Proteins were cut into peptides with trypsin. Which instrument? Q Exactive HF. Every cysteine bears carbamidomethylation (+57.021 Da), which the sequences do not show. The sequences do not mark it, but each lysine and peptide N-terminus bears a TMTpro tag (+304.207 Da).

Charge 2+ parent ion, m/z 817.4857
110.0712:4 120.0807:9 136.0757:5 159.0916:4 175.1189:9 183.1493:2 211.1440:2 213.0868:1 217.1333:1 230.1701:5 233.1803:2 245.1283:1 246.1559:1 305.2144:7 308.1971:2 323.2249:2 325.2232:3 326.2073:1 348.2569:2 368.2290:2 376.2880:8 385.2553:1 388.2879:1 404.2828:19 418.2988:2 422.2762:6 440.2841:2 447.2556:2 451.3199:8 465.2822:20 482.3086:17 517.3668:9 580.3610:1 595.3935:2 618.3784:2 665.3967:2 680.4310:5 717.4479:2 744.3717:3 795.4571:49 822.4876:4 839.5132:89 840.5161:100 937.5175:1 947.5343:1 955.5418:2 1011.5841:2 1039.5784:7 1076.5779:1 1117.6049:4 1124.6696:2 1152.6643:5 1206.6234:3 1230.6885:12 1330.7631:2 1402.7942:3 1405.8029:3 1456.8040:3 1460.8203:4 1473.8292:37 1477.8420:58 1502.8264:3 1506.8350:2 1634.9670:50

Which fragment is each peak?
175.1189: y1, 385.2553: y3, 482.3086: y4, 595.3935: y5, 839.5132: y7, 1117.6049: y9, 1230.6885: y10, 404.2828: b1, 517.3668: b2, 680.4310: b3, 795.4571: b4, 1039.5784: b6, 1152.6643: b7, 368.2290: y3-NH3, 465.2822: y4-NH3, 822.4876: y7-NH3, 937.5175: y8-NH3, 376.2880: a1, 1011.5841: a6, 1124.6696: a7, 183.1493: internal-LP-CO, 211.1440: internal-LP, 213.0868: internal-DP, 217.1333: internal-PF-CO, 245.1283: internal-PF, 308.1971: internal-LPP, 120.0807: Imm-F, 136.0757: Imm-Y, 305.2144: cleaved tag

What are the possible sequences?
VLYDPFLPPLR
Probability correct: 99%
Not ruled out: none